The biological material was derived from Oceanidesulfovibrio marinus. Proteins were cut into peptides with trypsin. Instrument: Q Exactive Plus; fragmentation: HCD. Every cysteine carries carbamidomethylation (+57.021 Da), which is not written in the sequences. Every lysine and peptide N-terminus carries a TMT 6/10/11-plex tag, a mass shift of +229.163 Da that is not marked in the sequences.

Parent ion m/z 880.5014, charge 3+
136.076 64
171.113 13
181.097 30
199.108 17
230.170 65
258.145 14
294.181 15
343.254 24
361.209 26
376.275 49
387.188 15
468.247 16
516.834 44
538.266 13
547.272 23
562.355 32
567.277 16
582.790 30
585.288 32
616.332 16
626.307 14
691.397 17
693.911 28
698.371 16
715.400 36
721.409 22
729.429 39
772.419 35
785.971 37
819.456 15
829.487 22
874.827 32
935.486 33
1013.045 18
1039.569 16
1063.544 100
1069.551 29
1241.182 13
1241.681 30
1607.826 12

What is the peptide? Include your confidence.
LNAFKPQEAISYQEWK
Est. probability: 99%

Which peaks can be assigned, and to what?
136.076 Imm-Y | 230.170 intact tag | 343.254 b1 | 376.275 y1 | 516.834 b5²⁺ | 562.355 y2 | 691.397 y3 | 693.911 b8²⁺ | 729.429 b9²⁺ | 785.971 b10²⁺ | 819.456 y4 | 829.487 b11²⁺ | 874.827 p-NH3³⁺ | 1039.569 b14²⁺ | 1069.551 y6 | 1607.826 y11